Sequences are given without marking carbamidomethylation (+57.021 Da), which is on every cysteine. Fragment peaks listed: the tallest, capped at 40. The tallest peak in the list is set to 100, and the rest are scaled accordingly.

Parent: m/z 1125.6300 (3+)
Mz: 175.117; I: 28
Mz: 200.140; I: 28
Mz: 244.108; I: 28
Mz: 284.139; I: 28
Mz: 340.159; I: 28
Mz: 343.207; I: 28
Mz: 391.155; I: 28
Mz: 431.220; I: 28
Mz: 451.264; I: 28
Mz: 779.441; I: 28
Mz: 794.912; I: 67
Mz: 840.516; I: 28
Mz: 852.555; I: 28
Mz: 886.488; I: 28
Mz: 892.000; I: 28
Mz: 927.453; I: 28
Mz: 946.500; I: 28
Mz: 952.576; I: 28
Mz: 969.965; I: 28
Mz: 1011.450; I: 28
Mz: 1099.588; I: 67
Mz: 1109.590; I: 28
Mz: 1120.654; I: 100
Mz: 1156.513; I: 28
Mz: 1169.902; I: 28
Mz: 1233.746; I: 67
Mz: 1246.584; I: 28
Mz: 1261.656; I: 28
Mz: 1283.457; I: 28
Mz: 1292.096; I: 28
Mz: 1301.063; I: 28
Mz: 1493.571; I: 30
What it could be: {"AIGNIVTGNDYQTQIVINAGVLPALAPLLNSPK": 0.60}
Matched peaks: 451.26 -> b5-H2O; 779.44 -> y16-NH3^2; 952.58 -> y9; 1120.65 -> y11; 1233.75 -> y12; 1246.58 -> b12

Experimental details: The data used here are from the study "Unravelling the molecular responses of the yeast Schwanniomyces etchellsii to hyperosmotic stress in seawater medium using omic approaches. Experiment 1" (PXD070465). Conditions of this sample: organism: Schwanniomyces etchellsii; strain: CECT 11406; material: yeast cells. The digest was prepared with trypsin. The peptides were measured on TripleTOF 6600+.